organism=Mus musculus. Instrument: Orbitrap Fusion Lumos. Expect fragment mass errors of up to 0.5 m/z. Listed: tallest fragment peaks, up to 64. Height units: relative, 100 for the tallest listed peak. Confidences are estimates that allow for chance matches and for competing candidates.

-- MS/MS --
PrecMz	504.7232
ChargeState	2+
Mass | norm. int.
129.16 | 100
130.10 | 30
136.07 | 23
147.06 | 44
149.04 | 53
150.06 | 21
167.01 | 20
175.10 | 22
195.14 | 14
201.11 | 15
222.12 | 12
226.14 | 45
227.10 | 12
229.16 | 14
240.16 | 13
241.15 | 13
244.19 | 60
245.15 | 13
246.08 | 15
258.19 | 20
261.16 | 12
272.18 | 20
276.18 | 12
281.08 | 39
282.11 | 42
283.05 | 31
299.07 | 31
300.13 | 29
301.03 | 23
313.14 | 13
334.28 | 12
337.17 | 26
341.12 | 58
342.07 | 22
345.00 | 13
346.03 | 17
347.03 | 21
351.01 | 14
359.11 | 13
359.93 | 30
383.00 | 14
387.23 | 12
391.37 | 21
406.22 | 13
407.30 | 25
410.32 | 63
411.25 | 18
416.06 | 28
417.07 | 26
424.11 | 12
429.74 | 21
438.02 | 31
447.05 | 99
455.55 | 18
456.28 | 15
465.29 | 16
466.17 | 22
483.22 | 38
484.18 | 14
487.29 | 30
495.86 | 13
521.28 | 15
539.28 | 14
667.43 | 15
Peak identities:
147.06 → y1
129.16 → y1-H2O
313.14 → y3-H3PO4
410.32 → y4-H3PO4
539.28 → y5-H3PO4
483.22 → b4-H2O
226.14 → b2-H2O or y2-H2O
244.19 → y2 or b2
667.43 → y6-H3PO4 or b6-H3PO4
495.86 → prec-H2O 2+
Best candidate: ENKEPS[+79.9663]PK (prob. 0.99)
Modifications: phosphorylation on S6; Bond coverage: 1 of 7; Protein's organism: Mus musculus; Measured neutral mass: 1007.432 Da